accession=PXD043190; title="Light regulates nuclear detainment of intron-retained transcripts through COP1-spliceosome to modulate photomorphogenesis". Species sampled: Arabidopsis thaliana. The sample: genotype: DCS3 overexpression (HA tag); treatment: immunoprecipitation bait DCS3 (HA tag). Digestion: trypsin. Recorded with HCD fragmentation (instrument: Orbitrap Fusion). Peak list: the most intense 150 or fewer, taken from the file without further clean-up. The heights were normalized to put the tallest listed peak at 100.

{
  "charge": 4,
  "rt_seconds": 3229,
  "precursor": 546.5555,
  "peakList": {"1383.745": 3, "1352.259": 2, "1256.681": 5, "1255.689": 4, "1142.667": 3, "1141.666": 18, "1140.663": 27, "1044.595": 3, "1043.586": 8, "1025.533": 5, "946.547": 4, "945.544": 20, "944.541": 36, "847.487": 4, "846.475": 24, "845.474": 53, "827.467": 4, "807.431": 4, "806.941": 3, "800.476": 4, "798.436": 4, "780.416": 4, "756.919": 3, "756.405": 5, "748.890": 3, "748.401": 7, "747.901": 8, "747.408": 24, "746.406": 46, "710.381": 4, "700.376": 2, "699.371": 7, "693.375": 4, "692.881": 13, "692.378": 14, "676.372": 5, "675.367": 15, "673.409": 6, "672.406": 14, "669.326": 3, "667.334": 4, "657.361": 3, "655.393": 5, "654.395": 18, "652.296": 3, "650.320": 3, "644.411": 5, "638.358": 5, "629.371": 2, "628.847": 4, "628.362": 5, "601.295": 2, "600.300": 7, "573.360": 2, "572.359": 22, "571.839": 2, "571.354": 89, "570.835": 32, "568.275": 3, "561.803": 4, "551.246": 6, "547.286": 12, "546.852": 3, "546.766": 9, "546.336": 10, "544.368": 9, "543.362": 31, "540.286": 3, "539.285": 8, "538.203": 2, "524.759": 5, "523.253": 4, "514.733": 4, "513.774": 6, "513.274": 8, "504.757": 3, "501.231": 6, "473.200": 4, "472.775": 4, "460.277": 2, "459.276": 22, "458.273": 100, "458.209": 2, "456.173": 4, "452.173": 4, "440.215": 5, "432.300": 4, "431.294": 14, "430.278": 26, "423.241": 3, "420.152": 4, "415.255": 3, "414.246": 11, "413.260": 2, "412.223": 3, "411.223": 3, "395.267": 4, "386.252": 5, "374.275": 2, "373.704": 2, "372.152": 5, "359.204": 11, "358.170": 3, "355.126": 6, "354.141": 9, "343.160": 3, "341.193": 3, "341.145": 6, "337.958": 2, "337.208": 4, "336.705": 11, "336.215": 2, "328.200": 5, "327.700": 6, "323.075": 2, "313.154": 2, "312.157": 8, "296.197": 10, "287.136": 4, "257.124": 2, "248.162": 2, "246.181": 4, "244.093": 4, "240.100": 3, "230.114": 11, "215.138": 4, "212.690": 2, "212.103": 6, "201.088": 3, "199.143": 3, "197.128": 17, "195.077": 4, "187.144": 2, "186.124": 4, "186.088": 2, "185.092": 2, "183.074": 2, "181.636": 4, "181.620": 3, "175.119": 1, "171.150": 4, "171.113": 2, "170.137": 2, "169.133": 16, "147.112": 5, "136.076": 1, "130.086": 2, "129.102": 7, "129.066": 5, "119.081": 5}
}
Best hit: RTTVITQGADPVVVAEDGKVK
Certainty: high, 99%
Elemental formula: C94H163N27O32 | Mass error: -1.3 ppm | Intensity explained: 77% | Neutral mass: 2182.193 Da | Order not fixed by the main ion series: R1-T3, G8-A9, P11-V12, E16-D17
Interpreted peaks:
147.11  y1
246.18  y2
374.28  y3
431.29  y4
675.37  y6
746.41  y7
373.70  y7++
845.47  y8
423.24  y8++
944.54  y9
472.78  y9++
1140.66  y11
570.84  y11++
1255.69  y12
1383.75  y14
692.38  y14++
756.41  y15++
806.94  y16++
359.20  b3
458.27  b4
571.35  b5
672.41  b6
336.71  b6++
129.10  y1-H2O
130.09  y1-NH3
657.36  y6-H2O
827.47  y8-H2O
341.19  b3-H2O
654.40  b6-H2O
327.70  b6-H2O++
1025.53  b10-H2O
513.27  b10-H2O++
561.80  b11-H2O++
430.28  a4
543.36  a5
644.41  a6
129.07  int GA
169.13  int PV-CO
171.11  int VA
171.15  int VV-CO
186.09  int QG
186.12  int GK
187.14  int IT-CO
197.13  int PV
199.14  int VV
201.09  int AE
212.10  int TQ-H2O
215.14  int IT
230.11  int TQ
244.09  int GAD
257.12  int QGA
287.14  int TQG
296.20  int PVV
312.16  int DPV
341.15  int GADP
358.17  int TQGA
372.15  int QGAD
395.27  int PVVV
411.22  int DPVV
415.26  int TTVI
170.14  int PV-CO isotope
328.20  b6-H2O++ isotope
337.21  b6++ isotope
432.30  y4 isotope
459.28  b4 isotope
460.28  b4 2nd isotope
513.77  b10-H2O++ isotope
544.37  a5 isotope
572.36  b5 isotope
573.36  b5 2nd isotope
655.39  b6-H2O isotope
673.41  b6 isotope
676.37  y6 isotope
692.88  y14++ isotope
747.41  y7 isotope
846.48  y8 isotope
945.54  y9 isotope
946.55  y9 2nd isotope
1141.67  y11 isotope
1142.67  y11 2nd isotope